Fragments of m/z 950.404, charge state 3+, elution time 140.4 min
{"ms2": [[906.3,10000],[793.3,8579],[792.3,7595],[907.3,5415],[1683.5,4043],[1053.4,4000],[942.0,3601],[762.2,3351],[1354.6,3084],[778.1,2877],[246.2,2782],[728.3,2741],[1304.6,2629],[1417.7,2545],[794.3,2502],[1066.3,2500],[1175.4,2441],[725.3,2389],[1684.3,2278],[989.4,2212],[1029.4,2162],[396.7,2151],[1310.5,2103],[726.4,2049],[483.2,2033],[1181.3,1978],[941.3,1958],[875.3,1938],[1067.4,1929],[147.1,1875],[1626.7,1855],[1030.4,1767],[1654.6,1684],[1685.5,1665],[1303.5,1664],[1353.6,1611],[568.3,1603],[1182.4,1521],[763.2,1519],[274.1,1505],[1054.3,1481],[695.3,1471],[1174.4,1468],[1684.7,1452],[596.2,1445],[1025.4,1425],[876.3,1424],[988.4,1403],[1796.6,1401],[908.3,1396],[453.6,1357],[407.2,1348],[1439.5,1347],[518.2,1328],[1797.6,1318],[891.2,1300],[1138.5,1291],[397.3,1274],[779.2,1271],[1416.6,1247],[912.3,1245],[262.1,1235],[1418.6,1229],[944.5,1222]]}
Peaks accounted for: y1 = 147.1, y3 = 407.2, y5 = 695.3, y6 = 792.3, y6++ = 396.7, y8 = 1053.4, y23++ = 1353.6, b8 = 793.3, b8++ = 397.3, b10 = 1066.3, b11 = 1181.3, b12 = 1310.5, b13 = 1439.5, b15 = 1683.5, b16 = 1796.6, y4-NH3 = 518.2, b9++ or y7++ = 453.6, y7 or b9 = 906.3, b18++ or y16++ = 1029.4, prec-H2O+++ = 944.5, b8 13C = 794.3, y8 13C = 1054.3, b10 13C = 1067.4, b11 13C = 1182.4, b15 13C = 1684.3, b16 13C = 1797.6
Leading candidate: C(+39.99)LEGHGGVLC(+57.02)DEEEDLFNPC(+57.02)QM(+15.99)IK - 80%
Observed mass: 2848.190 Da

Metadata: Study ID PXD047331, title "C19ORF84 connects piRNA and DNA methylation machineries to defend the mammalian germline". The specimen is from Mus musculus. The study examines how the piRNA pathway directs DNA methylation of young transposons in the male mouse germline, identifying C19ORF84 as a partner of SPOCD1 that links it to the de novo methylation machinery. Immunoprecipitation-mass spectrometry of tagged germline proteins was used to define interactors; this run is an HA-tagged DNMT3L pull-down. Enzyme: trypsin. Instrument: Orbitrap Fusion Lumos (fragmentation by HCD). The fragment scans are low resolution (about ±0.5 m/z).